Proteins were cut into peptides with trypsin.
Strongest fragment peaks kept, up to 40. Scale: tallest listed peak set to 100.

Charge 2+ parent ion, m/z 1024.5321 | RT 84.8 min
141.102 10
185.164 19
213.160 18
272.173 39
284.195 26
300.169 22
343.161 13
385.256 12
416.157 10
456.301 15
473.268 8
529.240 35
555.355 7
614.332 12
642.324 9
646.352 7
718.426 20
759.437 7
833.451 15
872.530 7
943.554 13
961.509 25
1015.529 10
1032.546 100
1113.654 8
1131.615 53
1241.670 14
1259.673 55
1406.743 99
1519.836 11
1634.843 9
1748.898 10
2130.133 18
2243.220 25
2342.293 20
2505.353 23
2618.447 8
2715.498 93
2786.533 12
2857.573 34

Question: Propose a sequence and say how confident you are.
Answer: {"LWNDIFQVAQDYVALPR": "99%"}

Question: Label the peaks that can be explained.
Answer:
y2: 272.173
int VAL: 284.195
b2: 300.169
int NDI: 343.161
y3: 385.256
int WND: 416.157
b4: 529.240
y5: 555.355
a5: 614.332
b5: 642.324
y6: 718.426
y7: 833.451
y8: 961.509
parent-H2O++: 1015.529
y9: 1032.546
y10: 1131.615
y11-H2O: 1241.670
y11: 1259.673
y12: 1406.743
y13: 1519.836
y14: 1634.843
y15: 1748.898

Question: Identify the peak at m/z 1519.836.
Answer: The signal at m/z 1519.836 is annotated y13: the last 13 residues (IFQVAQDYVALPR), charge 1+.